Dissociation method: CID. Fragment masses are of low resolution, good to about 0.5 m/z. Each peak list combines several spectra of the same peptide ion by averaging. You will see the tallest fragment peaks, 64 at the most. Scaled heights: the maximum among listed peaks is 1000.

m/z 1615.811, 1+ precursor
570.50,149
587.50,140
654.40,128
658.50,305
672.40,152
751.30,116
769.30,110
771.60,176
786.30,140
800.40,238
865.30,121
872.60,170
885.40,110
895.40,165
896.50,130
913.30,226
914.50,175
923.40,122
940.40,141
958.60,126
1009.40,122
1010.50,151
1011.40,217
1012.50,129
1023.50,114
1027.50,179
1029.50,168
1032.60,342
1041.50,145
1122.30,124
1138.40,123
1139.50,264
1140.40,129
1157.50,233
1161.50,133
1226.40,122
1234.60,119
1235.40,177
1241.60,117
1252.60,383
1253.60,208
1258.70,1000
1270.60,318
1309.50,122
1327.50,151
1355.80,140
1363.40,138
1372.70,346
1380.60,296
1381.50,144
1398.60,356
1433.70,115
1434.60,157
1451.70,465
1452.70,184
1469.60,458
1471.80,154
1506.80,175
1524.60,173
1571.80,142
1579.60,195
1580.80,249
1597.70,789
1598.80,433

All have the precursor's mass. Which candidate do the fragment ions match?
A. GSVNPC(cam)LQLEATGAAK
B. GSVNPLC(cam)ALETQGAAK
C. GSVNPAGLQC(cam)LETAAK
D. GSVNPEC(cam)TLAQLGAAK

The answer is GSVNPEC(cam)TLAQLGAAK, option D.

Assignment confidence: very high
Assigned peaks:
1258.70	y12
1597.70	prec-18
1451.70	b15-18
1469.60	b15
1252.60	b12-18
1398.60	b14
1372.70	y13
1032.60	y10
1270.60	b12
658.50	y7
1380.60	b14-18
1139.50	b11-18
1157.50	b11
1011.40	b10-18
1253.60	b12-18+i
1452.70	b15-18+i
872.60	y9
1029.50	b10
1471.80	y14
1381.50	b14-18+i
940.40	b9-18
1012.50	b10-18+i
1140.40	b11-18+i
1241.60	y12-17